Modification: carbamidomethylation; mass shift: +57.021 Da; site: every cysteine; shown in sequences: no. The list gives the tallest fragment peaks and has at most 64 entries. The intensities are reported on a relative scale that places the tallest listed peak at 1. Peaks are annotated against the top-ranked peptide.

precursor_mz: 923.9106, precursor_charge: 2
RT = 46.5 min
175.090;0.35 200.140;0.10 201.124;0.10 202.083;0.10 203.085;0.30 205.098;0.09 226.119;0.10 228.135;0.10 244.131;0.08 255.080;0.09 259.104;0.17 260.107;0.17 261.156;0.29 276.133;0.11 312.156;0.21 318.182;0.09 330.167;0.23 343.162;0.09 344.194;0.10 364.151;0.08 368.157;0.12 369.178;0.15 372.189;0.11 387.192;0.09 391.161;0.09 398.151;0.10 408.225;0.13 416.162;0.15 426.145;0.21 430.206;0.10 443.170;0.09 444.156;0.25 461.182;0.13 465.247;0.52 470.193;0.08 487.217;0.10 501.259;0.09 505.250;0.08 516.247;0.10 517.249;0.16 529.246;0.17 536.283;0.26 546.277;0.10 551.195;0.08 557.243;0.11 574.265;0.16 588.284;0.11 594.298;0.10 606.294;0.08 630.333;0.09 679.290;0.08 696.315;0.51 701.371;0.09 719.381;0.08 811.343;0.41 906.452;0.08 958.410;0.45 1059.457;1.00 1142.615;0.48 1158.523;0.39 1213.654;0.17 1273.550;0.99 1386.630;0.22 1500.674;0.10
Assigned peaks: 1059.457 (y9) | 1273.550 (y11) | 465.247 (y4) | 696.315 (y6) | 958.410 (y8) | 811.343 (y7) | 1158.523 (y10) | 175.090 (a2) | 203.085 (b2) | 261.156 (y2) | 536.283 (y5) | 444.156 (b5-NH3) | 1386.630 (y12) | 260.107 (b3) | 259.104 (internal GSN) | 574.265 (b6) | 408.225 (y3) | 461.182 (b5) | 557.243 (b6-NH3) | 276.133 (internal AGF) | 372.189 (internal GSNI) | 1500.674 (y13) | 228.135 (internal NI) | 200.140 (internal NI-CO) | 201.124 (internal VT) | 202.083 (internal SN) | 443.170 (b5-H2O) | 205.098 (internal GF) | 343.162 (internal NID) | 679.290 (y6-NH3) | 244.131 (y2-NH3) | 364.151 (internal TFD)
Possible identities:
- AMGSNIDVTFDCAGFNK: high, 99%
Modifications: only the fixed ones
Formula: C78H119N21O27S2
Calculated monoisotopic mass: 1845.8026 Da
Intensity explained: 66%
Protein match: Sorbitol dehydrogenase (SDH, Q9FJ95)
Location: 250-266
Order not shown by the fragments: A1-M2, N16-K17

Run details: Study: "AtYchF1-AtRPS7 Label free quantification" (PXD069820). Species sampled: Arabidopsis thaliana. The sample: material: whole seedlings; time: 11 days old. Protease for the digest: trypsin. Instrument: Orbitrap Fusion Lumos (fragmentation by HCD).